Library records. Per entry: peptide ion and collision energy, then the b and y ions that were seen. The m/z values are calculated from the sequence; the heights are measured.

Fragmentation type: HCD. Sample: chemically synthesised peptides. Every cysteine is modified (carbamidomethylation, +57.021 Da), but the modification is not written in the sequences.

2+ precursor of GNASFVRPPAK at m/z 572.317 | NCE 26
147.113 17 y1
172.072 29 b2
243.109 31 b3
330.141 24 b4
407.750 13 y7^2
412.255 40 y4
451.266 27 y8^2
477.209 12 b5
486.785 50 y9^2
568.357 42 y5
667.425 100 y6
732.379 37 b7
814.493 69 y7
901.525 58 y8
972.562 30 y9
997.521 22 b10

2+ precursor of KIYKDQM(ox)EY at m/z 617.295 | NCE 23
182.081 4 y1
242.186 22 b2
311.124 8 y2
405.250 13 b3
458.159 10 y3
462.236 9 b7^2
526.758 100 b8^2
533.345 15 b4
553.247 3 y8^2
586.218 13 y4
648.372 18 b5
701.245 7 y5
776.430 7 b6
829.340 14 y6
923.466 14 b7
992.403 80 y7
1052.508 3 b8
1105.487 50 y8

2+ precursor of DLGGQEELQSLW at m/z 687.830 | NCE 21
205.097 100 y1
229.118 5 b2
286.140 2 b3
318.181 13 y2
343.161 1 b4
405.213 12 y3
471.220 4 b5
533.272 7 y4
600.262 4 b6
646.356 5 y5
729.305 8 b7
775.398 2 y6
842.389 10 b8
904.441 2 y7
970.448 18 b9
1032.500 1 y8
1057.480 17 b10
1089.521 1 y9
1146.543 1 y10
1170.564 27 b11